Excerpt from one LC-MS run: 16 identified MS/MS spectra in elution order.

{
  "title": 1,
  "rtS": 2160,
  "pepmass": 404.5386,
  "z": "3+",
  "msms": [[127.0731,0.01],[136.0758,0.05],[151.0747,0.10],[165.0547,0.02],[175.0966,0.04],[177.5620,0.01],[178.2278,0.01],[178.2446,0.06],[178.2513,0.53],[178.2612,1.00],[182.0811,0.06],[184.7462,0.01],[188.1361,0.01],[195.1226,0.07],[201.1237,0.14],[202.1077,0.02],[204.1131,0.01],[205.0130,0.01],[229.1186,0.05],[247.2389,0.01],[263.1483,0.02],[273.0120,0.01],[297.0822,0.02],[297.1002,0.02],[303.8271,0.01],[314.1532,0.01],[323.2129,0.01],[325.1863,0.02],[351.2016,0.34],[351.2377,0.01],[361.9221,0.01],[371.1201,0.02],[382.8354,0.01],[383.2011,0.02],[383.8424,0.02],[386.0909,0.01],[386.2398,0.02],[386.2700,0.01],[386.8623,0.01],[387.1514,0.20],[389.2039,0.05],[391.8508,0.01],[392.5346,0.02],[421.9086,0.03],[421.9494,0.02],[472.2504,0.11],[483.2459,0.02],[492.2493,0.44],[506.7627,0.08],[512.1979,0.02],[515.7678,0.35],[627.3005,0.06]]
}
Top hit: DISRDRLSSY
Certainty: strong
Monoisotopic mass: 1210.5942 Da
Peak annotations: 136.0758 Imm-Y; 182.0811 y1+; 201.1237 a2+; 229.1186 b2+; 472.2504 b4+; 483.2459 y8-H2O++; 492.2493 y8++; 506.7627 b9-H2O++; 515.7678 b9++

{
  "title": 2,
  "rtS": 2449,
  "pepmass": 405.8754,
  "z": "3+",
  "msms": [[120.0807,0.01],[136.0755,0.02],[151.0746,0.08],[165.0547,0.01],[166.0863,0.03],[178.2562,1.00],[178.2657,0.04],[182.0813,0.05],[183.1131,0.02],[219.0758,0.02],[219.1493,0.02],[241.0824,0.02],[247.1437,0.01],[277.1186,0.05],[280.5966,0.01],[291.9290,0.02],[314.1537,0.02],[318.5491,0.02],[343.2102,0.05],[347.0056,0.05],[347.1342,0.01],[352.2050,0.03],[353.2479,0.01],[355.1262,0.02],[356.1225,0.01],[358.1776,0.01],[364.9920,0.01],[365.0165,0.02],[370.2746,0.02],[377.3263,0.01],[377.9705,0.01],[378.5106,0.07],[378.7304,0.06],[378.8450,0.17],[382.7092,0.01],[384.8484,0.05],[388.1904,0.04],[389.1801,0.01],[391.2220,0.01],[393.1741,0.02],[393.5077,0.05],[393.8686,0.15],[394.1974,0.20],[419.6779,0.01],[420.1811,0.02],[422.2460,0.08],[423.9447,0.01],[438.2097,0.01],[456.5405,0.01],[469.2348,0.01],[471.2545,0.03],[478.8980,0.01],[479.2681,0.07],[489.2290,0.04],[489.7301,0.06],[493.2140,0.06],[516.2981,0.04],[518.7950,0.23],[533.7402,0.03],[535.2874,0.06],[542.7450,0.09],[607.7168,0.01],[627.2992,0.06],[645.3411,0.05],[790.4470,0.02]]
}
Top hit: EENSAILHRF
Certainty: strong
Monoisotopic mass: 1214.6044 Da
Peak annotations: 120.0807 Imm-F; 166.0863 y1+; 241.0824 b2-H2O+; 343.2102 y5++; 355.1262 b3-H2O+; 378.7304 y6++; 422.2460 y7++; 479.2681 y8++

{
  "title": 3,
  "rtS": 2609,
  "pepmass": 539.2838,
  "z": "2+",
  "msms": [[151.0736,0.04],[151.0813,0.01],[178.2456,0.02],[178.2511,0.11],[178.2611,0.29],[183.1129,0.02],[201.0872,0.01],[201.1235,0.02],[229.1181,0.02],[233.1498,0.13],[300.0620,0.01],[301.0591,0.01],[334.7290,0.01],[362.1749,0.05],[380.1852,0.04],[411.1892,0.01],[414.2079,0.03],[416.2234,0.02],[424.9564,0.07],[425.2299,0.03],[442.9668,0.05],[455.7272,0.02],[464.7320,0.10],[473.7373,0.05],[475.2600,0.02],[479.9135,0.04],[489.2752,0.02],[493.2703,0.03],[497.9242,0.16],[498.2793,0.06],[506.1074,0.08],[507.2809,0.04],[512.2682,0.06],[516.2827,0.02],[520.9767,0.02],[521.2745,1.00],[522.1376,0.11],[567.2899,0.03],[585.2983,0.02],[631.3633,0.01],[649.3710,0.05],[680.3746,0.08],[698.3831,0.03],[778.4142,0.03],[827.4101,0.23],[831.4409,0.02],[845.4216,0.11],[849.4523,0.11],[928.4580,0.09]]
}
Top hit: EVAERLM(+15.99)TI
Certainty: very strong
Monoisotopic mass: 1076.5536 Da
Peak annotations: 201.1235 a2+; 229.1181 b2+; 233.1498 y2+; 362.1749 y3-H2O+; 380.1852 y3+; 411.1892 b4-H2O+; 414.2079 b7-H2O++; 416.2234 y7-H2O++; 425.2299 y7++; 464.7320 b8-H2O++; 473.7373 b8++; 475.2600 y4-H2O+; 493.2703 y4+; 567.2899 b5-H2O+; 585.2983 b5+; 631.3633 y5-H2O+; 649.3710 y5+; 680.3746 b6-H2O+; 698.3831 b6+; 778.4142 y6+; 827.4101 b7-H2O+; 831.4409 y7-H2O+; 845.4216 b7+; 849.4523 y7+; 928.4580 b8-H2O+

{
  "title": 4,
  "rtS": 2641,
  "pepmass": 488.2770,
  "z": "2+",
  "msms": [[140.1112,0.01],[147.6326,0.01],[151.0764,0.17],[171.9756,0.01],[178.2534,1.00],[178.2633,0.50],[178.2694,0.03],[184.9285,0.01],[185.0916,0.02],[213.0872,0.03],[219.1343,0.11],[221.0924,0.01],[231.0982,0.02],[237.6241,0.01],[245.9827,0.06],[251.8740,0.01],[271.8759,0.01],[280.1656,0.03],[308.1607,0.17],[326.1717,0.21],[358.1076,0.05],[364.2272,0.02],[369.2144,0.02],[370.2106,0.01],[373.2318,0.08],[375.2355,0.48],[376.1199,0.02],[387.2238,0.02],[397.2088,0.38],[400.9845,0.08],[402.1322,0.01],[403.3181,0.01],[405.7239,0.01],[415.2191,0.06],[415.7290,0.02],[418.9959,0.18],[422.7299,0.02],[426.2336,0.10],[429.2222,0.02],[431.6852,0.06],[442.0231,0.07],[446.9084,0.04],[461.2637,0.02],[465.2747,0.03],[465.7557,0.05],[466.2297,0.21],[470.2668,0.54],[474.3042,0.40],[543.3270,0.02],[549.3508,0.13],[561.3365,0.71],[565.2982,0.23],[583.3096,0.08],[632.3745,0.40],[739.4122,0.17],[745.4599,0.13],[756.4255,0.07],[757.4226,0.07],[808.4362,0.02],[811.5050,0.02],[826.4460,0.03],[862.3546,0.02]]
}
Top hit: ETIASVRSL
Certainty: very strong
Monoisotopic mass: 974.5397 Da
Peak annotations: 213.0872 b2-H2O+; 219.1343 y2+; 231.0982 b2+; 326.1717 b3-H2O+; 364.2272 y7-H2O++; 370.2106 b7-H2O++; 373.2318 y7++; 375.2355 y3+; 387.2238 a4+; 397.2088 b4-H2O+; 415.2191 b4+; 422.7299 b8++; 474.3042 y4+; 543.3270 y5-H2O+; 561.3365 y5+; 583.3096 b6-H2O+; 632.3745 y6+; 739.4122 b7-H2O+; 745.4599 y7+; 757.4226 b7+; 826.4460 b8-H2O+

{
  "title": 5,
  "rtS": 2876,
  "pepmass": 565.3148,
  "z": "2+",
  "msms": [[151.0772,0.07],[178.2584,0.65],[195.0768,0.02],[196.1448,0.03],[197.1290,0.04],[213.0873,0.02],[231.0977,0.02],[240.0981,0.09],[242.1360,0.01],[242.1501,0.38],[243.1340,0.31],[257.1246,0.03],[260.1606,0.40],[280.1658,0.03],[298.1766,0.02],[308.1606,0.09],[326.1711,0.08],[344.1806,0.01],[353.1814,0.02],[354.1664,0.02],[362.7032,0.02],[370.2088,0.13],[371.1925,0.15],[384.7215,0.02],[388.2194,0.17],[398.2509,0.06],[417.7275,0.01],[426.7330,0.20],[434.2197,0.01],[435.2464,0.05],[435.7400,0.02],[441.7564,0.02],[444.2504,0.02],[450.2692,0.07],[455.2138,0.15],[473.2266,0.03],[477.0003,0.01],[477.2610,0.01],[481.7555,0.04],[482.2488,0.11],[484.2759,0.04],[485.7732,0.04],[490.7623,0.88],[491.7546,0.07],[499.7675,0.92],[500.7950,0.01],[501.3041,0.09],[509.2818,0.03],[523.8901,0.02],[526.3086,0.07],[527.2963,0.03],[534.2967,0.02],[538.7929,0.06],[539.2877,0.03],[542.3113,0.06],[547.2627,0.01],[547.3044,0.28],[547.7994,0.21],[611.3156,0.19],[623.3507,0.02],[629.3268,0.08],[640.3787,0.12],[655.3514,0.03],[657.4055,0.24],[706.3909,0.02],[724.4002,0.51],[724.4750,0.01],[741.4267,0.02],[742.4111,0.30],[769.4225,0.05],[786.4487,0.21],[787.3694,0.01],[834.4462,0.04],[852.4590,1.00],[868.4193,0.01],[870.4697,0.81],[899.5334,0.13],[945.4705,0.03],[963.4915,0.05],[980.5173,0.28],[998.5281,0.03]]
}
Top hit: ETIERLQQL
Certainty: very strong
Monoisotopic mass: 1128.6139 Da
Peak annotations: 213.0873 b2-H2O+; 231.0977 b2+; 242.1501 y2-H2O+; 243.1340 y2-NH3+; 257.1246 QQ internal; 260.1606 y2+; 326.1711 b3-H2O+; 344.1806 b3+; 362.7032 b6-H2O++; 370.2088 y3-H2O+; 371.1925 y3-NH3+; 384.7215 y6-H2O++; 388.2194 y3+; 398.2509 RLQ internal; 426.7330 b7-H2O++; 435.7400 b7++; 441.7564 y7-NH3++; 450.2692 y7++; 455.2138 b4-H2O+; 473.2266 b4+; 484.2759 y4-NH3+; 490.7623 b8-H2O++; 499.7675 b8++; 500.7950 y8++; 501.3041 y4+; 526.3086 RLQQ internal; 527.2963 ERLQ internal; 611.3156 b5-H2O+; 629.3268 b5+; 640.3787 y5-NH3+; 657.4055 y5+; 724.4002 b6-H2O+; 742.4111 b6+; 769.4225 y6-NH3+; 786.4487 y6+; 852.4590 b7-H2O+; 870.4697 b7+; 899.5334 y7+; 980.5173 b8-H2O+; 998.5281 b8+

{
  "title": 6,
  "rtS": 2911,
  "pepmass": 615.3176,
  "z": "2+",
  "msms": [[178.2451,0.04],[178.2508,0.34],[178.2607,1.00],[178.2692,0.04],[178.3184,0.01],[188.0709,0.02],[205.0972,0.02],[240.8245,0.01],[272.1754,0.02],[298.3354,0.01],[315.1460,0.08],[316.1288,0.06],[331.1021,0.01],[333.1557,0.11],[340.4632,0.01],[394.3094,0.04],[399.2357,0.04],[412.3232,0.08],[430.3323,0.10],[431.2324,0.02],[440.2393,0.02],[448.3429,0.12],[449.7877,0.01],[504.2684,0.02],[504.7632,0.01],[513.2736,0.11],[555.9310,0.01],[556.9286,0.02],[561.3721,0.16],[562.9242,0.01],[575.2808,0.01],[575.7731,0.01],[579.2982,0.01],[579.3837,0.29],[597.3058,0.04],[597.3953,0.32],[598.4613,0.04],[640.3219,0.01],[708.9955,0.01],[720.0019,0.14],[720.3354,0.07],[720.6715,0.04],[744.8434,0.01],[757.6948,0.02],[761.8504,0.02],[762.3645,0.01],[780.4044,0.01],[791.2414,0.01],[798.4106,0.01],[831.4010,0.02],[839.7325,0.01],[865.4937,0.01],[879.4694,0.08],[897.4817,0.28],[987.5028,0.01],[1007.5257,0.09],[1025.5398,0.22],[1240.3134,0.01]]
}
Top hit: EIRPNSTVQW
Certainty: very strong
Monoisotopic mass: 1228.6200 Da
Peak annotations: 205.0972 y1+; 315.1460 y2-H2O+; 316.1288 y2-NH3+; 333.1557 y2+; 399.2357 b3+; 440.2393 b8-H2O++; 504.2684 b9-H2O++; 504.7632 b9-NH3++; 513.2736 b9++; 780.4044 b7-H2O+; 798.4106 b7+; 831.4010 y7+; 879.4694 b8-H2O+; 897.4817 b8+; 987.5028 y8+; 1007.5257 b9-H2O+; 1025.5398 b9+

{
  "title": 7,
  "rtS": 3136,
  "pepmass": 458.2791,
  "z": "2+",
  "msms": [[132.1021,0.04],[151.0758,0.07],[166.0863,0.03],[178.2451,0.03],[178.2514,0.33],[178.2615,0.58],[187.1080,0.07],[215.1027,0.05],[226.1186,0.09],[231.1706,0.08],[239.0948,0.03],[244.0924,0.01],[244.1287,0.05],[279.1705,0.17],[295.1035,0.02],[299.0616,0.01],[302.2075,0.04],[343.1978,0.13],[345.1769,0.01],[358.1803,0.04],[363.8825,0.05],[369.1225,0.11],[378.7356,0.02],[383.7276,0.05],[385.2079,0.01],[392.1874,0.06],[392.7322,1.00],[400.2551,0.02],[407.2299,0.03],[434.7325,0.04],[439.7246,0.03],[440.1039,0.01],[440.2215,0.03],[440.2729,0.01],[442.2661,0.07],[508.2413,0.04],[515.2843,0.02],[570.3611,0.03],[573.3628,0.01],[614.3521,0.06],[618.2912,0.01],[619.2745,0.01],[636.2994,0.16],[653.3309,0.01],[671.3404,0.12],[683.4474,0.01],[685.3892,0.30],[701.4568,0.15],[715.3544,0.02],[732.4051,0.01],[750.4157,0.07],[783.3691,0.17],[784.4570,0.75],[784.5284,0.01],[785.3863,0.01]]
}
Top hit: DVKATVAVL
Certainty: very strong
Monoisotopic mass: 914.5437 Da
Peak annotations: 132.1021 y1+; 187.1080 a2+; 215.1027 b2+; 231.1706 y2+; 302.2075 y3+; 343.1978 b3+; 383.7276 b8-H2O++; 392.7322 b8++; 400.2551 VKAT internal; 515.2843 b5+; 573.3628 y6+; 614.3521 b6+; 683.4474 y7-H2O+; 685.3892 b7+; 701.4568 y7+; 784.4570 b8+

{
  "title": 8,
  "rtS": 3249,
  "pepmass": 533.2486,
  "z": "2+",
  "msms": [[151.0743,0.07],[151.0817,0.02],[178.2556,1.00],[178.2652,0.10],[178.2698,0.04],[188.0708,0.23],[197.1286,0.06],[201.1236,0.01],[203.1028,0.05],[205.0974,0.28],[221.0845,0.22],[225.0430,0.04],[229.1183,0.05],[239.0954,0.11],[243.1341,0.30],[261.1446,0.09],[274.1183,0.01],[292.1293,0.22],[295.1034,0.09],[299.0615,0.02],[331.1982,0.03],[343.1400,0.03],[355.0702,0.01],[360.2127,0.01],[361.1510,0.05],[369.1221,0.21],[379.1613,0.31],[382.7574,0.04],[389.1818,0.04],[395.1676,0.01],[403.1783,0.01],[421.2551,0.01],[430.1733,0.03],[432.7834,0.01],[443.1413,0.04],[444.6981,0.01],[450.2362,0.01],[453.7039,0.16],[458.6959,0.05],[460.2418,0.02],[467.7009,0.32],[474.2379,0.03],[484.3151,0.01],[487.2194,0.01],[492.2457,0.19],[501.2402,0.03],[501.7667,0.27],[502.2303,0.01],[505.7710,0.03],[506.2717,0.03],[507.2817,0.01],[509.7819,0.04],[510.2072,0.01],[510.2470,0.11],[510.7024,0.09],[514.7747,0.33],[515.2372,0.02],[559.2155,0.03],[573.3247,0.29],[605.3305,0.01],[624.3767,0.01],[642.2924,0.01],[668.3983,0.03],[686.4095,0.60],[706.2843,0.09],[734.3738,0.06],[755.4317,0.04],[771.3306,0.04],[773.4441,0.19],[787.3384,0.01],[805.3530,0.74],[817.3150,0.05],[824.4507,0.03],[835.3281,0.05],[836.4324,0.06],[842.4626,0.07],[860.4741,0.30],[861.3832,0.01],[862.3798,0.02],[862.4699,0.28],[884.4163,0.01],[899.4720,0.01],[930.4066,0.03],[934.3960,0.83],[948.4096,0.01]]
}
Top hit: YEHEFVEL
Certainty: very strong
Monoisotopic mass: 1064.4815 Da
Peak annotations: 243.1341 y2-H2O+; 261.1446 y2+; 360.2127 y3+; 403.1783 b6++; 430.1733 b3+; 458.6959 b7-H2O++; 467.7009 b7++; 507.2817 y4+; 559.2155 b4+; 706.2843 b5+; 787.3384 b6-H2O+; 805.3530 b6+; 884.4163 y7-H2O+; 934.3960 b7+
Probable second peptide in the scan: TTKELLSSW [z=2] - 203.1028 b2+; 205.0974 y1+; 292.1293 y2+; 331.1982 b3+; 379.1613 y3+; 460.2418 b4+; 492.2457 y4+; 573.3247 b5+; 605.3305 y5+; 686.4095 b6+; 734.3738 y6+; 773.4441 b7+; 860.4741 b8+; 862.4699 y7+

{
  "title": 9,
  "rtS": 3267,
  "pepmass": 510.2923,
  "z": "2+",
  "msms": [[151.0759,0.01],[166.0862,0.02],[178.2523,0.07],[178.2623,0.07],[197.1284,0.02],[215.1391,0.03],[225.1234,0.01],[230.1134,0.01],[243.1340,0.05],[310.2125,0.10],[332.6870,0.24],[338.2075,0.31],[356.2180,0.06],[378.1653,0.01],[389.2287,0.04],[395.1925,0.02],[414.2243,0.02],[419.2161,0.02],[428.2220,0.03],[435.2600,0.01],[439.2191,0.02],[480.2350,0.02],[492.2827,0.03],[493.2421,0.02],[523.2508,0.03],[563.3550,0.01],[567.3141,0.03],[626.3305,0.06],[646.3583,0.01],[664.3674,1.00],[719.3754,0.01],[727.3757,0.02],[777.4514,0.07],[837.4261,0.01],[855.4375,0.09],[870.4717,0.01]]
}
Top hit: EIIPKYGSI
Certainty: very strong
Monoisotopic mass: 1018.5699 Da
Peak annotations: 215.1391 a2+; 225.1234 b2-H2O+; 243.1340 b2+; 332.6870 y6++; 338.2075 b3-H2O+; 356.2180 b3+; 389.2287 y7++; 435.2600 b4-H2O+; 439.2191 y4+; 563.3550 b5-H2O+; 567.3141 y5+; 646.3583 y6-H2O+; 664.3674 y6+; 777.4514 y7+; 870.4717 b8-H2O+
Probable second peptide in the scan: FEHIVTQF [z=2] - 166.0862 y1+; 395.1925 y3+; 626.3305 b5+; 727.3757 b6+; 855.4375 b7+

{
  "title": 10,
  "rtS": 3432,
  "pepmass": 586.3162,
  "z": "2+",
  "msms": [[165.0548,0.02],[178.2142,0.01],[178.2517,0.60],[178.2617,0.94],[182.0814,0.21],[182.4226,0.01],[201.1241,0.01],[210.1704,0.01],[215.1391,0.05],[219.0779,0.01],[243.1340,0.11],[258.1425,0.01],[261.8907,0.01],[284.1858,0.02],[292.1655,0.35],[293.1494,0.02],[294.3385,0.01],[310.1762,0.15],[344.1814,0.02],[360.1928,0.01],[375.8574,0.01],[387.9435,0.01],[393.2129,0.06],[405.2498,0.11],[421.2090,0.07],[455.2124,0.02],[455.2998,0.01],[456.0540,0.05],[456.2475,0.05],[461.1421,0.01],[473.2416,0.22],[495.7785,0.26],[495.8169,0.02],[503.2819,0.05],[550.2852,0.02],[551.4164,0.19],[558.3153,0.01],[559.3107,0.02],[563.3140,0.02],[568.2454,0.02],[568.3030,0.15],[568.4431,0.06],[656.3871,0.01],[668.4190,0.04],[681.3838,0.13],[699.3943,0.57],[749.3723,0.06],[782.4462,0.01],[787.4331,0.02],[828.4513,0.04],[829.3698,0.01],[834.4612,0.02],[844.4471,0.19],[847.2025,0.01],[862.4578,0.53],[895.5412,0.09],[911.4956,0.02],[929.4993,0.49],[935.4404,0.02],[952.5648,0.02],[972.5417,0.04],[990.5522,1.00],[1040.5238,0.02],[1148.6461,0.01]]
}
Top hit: IETELIYKY
Certainty: very strong
Monoisotopic mass: 1170.6172 Da
Peak annotations: 182.0814 y1+; 215.1391 a2+; 243.1340 b2+; 292.1655 y2-H2O+; 293.1494 y2-NH3+; 310.1762 y2+; 344.1814 b3+; 405.2498 IYK internal; 455.2124 b4-H2O+; 456.2475 y7-H2O++; 473.2416 y3+; 495.7785 b8++; 568.3030 b5-H2O+; 681.3838 b6-H2O+; 699.3943 b6+; 828.4513 y6+; 834.4612 a7+; 844.4471 b7-H2O+; 862.4578 b7+; 911.4956 y7-H2O+; 929.4993 y7+; 972.5417 b8-H2O+; 990.5522 b8+; 1040.5238 y8-H2O+

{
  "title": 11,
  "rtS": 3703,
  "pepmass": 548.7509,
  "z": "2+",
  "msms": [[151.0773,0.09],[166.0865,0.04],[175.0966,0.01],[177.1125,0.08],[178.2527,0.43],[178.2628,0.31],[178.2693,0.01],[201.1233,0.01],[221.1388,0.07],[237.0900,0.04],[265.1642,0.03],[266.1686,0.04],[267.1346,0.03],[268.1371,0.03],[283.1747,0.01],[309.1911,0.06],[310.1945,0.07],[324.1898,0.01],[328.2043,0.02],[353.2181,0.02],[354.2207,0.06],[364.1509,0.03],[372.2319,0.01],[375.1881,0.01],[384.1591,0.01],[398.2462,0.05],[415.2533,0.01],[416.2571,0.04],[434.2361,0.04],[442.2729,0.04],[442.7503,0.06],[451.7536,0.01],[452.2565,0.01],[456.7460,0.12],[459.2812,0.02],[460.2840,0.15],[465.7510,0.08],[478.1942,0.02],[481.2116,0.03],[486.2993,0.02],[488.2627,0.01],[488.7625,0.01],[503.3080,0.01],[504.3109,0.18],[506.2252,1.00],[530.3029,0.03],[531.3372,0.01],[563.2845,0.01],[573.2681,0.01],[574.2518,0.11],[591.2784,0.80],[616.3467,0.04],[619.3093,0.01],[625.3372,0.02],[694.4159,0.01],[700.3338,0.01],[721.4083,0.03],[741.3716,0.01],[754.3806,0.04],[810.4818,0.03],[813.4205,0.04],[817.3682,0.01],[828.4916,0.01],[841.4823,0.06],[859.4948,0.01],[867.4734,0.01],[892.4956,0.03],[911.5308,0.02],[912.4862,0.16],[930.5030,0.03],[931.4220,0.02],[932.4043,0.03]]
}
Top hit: YEANLPENF
Certainty: very strong
Monoisotopic mass: 1095.4873 Da
Peak annotations: 166.0865 y1+; 364.1509 b3+; 478.1942 b4+; 506.2252 y4+; 563.2845 a5+; 573.2681 b5-H2O+; 574.2518 b5-NH3+; 591.2784 b5+; 619.3093 y5+; 817.3682 b7+; 931.4220 b8+

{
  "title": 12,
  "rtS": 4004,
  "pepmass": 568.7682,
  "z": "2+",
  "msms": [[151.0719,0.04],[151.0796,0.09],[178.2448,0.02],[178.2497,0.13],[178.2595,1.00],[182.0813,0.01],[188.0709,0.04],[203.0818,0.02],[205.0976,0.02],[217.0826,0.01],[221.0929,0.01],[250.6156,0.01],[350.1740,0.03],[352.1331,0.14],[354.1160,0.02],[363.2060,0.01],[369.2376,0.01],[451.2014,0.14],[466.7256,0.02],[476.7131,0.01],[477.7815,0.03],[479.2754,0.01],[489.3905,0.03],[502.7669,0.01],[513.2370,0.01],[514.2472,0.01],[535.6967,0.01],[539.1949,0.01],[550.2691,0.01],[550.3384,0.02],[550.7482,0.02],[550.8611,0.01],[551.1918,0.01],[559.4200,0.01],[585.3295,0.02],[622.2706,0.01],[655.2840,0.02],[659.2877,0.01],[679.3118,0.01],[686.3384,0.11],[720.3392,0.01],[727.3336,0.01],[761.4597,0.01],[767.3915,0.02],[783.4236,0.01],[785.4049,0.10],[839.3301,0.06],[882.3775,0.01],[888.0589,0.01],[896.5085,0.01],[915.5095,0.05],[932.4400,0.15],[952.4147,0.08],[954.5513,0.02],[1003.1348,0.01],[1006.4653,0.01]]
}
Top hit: QTVEEVVM(+15.99)W
Certainty: very strong
Monoisotopic mass: 1135.5220 Da
Peak annotations: 205.0976 y1+; 352.1331 y2+; 451.2014 y3+; 550.2691 y4+; 679.3118 y5+; 686.3384 b6+; 767.3915 b7-H2O+; 785.4049 b7+; 932.4400 b8+

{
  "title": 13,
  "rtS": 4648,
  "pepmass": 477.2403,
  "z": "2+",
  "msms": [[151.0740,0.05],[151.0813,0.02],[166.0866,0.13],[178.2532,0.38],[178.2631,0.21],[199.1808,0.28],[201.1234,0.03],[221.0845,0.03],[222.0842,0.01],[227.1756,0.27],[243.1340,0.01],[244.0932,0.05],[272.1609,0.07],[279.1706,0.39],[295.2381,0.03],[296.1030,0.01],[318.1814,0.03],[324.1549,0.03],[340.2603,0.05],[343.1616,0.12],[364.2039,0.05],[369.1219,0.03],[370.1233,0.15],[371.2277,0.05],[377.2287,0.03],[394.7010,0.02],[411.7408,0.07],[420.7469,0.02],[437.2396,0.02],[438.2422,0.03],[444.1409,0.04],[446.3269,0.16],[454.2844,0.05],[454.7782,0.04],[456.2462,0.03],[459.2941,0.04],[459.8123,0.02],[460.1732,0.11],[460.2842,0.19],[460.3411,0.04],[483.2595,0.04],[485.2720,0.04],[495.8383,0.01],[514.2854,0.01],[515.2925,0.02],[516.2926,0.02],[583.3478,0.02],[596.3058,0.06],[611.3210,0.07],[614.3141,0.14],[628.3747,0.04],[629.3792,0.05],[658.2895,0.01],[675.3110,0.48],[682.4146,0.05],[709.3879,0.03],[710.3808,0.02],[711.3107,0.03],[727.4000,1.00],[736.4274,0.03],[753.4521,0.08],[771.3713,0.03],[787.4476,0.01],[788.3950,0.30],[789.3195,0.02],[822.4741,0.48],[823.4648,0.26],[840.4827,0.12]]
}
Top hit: NEVQGFLF
Certainty: very strong
Monoisotopic mass: 952.4654 Da
Peak annotations: 166.0866 y1+; 244.0932 b2+; 279.1706 y2+; 318.1814 GFL internal; 343.1616 b3+; 483.2595 y4+; 611.3210 y5+; 658.2895 b6-NH3+; 675.3110 b6+; 771.3713 b7-NH3+; 788.3950 b7+

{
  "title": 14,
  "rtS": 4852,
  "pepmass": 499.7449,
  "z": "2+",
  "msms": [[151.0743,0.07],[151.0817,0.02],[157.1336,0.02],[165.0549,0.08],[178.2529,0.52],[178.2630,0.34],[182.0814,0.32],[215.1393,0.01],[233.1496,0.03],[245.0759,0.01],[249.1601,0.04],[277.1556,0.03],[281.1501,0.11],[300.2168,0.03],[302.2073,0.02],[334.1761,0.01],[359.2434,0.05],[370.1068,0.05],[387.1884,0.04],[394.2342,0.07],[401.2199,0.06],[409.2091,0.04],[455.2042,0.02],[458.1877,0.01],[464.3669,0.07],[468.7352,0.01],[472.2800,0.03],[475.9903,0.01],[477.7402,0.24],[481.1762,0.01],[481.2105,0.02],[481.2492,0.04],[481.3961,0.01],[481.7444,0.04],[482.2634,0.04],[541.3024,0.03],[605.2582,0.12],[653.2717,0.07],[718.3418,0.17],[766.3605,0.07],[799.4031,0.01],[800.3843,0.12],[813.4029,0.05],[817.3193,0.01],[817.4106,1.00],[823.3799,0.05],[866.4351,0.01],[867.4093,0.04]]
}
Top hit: DEVNFLVY
Certainty: very strong
Monoisotopic mass: 997.4757 Da
Peak annotations: 182.0814 y1+; 245.0759 b2+; 281.1501 y2+; 394.2342 y3+; 458.1877 b4+; 541.3024 y4+; 605.2582 b5+; 718.3418 b6+; 799.4031 b7-H2O+; 800.3843 b7-NH3+; 817.4106 b7+; 866.4351 y7-NH3+

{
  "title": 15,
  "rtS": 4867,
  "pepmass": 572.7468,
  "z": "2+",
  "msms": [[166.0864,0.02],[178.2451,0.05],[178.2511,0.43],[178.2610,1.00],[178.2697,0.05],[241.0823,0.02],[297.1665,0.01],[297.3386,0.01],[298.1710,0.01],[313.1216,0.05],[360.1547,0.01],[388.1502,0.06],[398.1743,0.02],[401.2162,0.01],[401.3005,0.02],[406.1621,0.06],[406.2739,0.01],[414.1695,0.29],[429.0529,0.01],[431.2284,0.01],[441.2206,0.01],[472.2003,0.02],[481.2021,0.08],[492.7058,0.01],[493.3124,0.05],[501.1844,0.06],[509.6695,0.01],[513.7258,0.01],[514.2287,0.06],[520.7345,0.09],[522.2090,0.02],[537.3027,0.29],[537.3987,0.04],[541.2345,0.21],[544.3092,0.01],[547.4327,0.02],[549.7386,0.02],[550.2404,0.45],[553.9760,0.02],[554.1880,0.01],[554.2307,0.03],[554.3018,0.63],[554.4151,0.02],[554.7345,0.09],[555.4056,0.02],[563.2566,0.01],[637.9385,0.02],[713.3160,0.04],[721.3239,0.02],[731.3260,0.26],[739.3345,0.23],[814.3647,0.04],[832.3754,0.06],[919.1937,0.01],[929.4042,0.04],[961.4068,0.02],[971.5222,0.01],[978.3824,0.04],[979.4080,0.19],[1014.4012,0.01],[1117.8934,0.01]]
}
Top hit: EEFPDLTM(+15.99)F
Certainty: very strong
Monoisotopic mass: 1143.4794 Da
Peak annotations: 166.0864 y1+; 241.0823 b2-H2O+; 313.1216 y2+; 360.1547 FPD internal; 388.1502 b3-H2O+; 406.1621 b3+; 414.1695 y3+; 713.3160 b6-H2O+; 721.3239 y6-H2O+; 731.3260 b6+; 739.3345 y6+; 814.3647 b7-H2O+; 832.3754 b7+; 961.4068 b8-H2O+; 979.4080 b8+

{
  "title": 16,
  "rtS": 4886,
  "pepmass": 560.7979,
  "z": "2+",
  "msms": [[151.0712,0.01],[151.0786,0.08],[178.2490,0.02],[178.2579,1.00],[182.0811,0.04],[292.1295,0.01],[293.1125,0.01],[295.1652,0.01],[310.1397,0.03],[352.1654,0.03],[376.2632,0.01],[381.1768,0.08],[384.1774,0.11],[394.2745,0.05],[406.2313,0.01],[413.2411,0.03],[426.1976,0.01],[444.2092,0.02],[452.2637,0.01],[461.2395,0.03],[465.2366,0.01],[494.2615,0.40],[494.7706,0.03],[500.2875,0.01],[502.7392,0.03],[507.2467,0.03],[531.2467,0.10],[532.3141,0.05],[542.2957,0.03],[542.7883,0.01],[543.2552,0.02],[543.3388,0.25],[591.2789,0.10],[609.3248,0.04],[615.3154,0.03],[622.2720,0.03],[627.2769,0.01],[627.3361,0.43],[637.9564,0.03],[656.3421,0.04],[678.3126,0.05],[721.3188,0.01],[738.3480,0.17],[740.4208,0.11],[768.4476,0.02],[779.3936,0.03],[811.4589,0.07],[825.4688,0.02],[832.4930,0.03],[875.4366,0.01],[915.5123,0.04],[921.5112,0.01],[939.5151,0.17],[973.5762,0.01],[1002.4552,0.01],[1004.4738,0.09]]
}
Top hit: EVLDGLLAQY
Certainty: very strong
Monoisotopic mass: 1119.5812 Da
Peak annotations: 182.0811 y1+; 292.1295 y2-H2O+; 293.1125 y2-NH3+; 310.1397 y2+; 381.1768 y3+; 494.2615 y4+; 609.3248 b6-H2O+; 627.3361 b6+; 740.4208 b7+; 779.3936 y7+; 811.4589 b8+; 921.5112 b9-H2O+; 939.5151 b9+
Probable second peptide in the scan: TLWVDPYEV [z=2] - 500.2875 b4+; 507.2467 y4+; 615.3154 b5+; 622.2720 y5+; 1004.4738 b8+

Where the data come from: The sample under study is from Homo sapiens. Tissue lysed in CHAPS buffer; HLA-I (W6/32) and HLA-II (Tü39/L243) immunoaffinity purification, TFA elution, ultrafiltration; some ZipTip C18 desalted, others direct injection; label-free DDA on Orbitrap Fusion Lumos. Experimental condition: material: brain tumor tissue; clinical group: medulloblastoma; extract: HLA class I immunoprecipitation (W6/32). Which protease was used? None; the peptides were measured undigested. The spectra come from Orbitrap Fusion Lumos, and fragmentation was by CID.